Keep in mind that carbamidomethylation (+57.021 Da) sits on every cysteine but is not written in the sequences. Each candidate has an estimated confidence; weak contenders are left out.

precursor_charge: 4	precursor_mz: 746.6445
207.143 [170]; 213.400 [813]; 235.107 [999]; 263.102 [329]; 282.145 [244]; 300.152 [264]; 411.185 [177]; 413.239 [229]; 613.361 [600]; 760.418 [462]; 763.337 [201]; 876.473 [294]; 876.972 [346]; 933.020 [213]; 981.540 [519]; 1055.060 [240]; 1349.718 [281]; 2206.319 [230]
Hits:
1. DFAEK(+42.01)ELFPIAAQVDKEHLFPAAQVK (prob. 60%)
Neutral mass: 2982.549 Da
What each peak is:
207.143 [170] ?; 213.400 [813] ?; 235.107 [999] a2; 263.102 [329] b2; 282.145 [244] int EK(+42.01)-H2O; 300.152 [264] int EK(+42.01); 411.185 [177] ?; 413.239 [229] int K(+42.01)EL; 613.361 [600] y6; 760.418 [462] ?; 763.337 [201] ?; 876.473 [294] y16²⁺; 876.972 [346] y16²⁺ 13C; 933.020 [213] y17²⁺; 981.540 [519] y18²⁺; 1055.060 [240] y19²⁺; 1349.718 [281] ?; 2206.319 [230] ?

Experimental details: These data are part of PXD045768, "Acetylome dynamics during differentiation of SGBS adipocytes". The biological source of the sample is Homo sapiens. Urea lysis, reduction/alkylation, tryptic digestion, acetyl-lysine peptide immunoaffinity enrichment (PTMScan); label-free nanoLC C18 170 min gradient, Q Exactive HF positive-mode DDA top 10. Digestion protease: trypsin. Instrument: Q Exactive HF.